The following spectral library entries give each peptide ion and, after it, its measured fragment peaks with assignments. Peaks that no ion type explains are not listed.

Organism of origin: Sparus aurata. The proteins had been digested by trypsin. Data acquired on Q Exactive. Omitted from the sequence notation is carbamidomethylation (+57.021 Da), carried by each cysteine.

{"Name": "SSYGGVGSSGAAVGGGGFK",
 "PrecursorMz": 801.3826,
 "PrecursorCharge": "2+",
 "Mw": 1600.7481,
 "mz": [120.08, 129.10, 130.09, 136.08, 147.08, 147.11, 175.07, 214.12, 221.09, 223.11, 251.10, 278.11, 320.12, 351.20, 377.18, 408.22, 424.18, 434.17, 452.18, 465.24, 505.24, 522.27, 533.23, 551.24, 590.25, 621.33, 692.37, 763.41, 820.43, 907.46, 994.49, 1033.50, 1051.51, 1150.58, 1207.60, 1264.62],
 "i": [7.4, 17.9, 5.0, 72.9, 4.0, 11.1, 4.3, 4.1, 8.1, 5.7, 3.5, 12.6, 17.4, 5.1, 4.6, 7.3, 5.4, 12.3, 6.2, 13.4, 3.8, 62.0, 5.6, 4.4, 3.6, 22.9, 23.9, 8.6, 24.9, 30.2, 23.2, 8.5, 100.0, 10.8, 13.5, 17.0],
 "label": ["imm F", "y1-H2O", "y1-NH3", "imm Y", "a2", "y1", "b2", "GGV internal", "YG internal", "SY-CO internal", "SY internal", "YGG internal", "b3-H2O", "y3", "YGGV internal", "y4", "a5", "b5-H2O", "b5", "y5", "y6-NH3", "y6", "b6-H2O", "b6", "b7-H2O", "y7", "y8", "y9", "y10", "y11", "y12", "y13-H2O", "y13", "y14", "y15", "y16"]}
Confidence in the match: high